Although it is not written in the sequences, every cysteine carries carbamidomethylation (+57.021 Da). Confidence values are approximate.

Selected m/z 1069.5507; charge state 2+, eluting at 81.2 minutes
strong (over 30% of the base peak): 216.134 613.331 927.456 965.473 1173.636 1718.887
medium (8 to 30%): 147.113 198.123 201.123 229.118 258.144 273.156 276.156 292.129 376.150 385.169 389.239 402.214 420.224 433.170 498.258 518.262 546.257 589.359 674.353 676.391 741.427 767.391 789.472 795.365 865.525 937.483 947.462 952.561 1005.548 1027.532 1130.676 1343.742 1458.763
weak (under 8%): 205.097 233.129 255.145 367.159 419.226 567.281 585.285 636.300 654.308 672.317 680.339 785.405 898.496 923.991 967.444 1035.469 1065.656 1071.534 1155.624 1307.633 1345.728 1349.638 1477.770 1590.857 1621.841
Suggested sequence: FGSKPYDGIPASEISSILEK
Match confidence: high
Modifications: none
Elemental formula: C97H152N22O32
Calculated mass: 2137.0943 Da
Mass error: -3.5 ppm
Protein: Epidermal growth factor receptor (EGFR, P00533)
Protein's organism: Homo sapiens
Residues whose order the peaks leave open: F1-G2, G8-I9, P10-A11, S12-E13, S16-I17
Ions assigned: y1 147.113 | int. SK-H2O 198.123 | int. IS 201.123 | b2 205.097 | int. SK 216.134 | int. GSK-H2O 255.145 | y2-H2O 258.144 | int. GSK 273.156 | y2 276.156 | b3 292.129 | int. PYD 376.150 | int. PASE 385.169 | y3 389.239 | b4-H2O 402.214 | b4 420.224 | int. PYDG 433.170 | int. PASEI 498.258 | int. PYDGI 546.257 | b11 2+ 567.281 | int. PASEIS 585.285 | y5 589.359 | y6 676.391 | b6 680.339 | y7 789.472 | b7 795.365 | y17 2+ 923.991 | a9 937.483 | b9-H2O 947.462 | b9 965.473 | y9 1005.548 | y11-H2O 1155.624 | y11 1173.636 | y13 1343.742 | b13 1349.638 | y14 1458.763 | y15 1621.841 | y16 1718.887

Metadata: The biological material was derived from Homo sapiens. The sample: material: cells; genotype: wild type EGFR; extract: EGFR immunoprecipitate; method: AP-MS, Q Exactive. Ion dissociation was performed by HCD.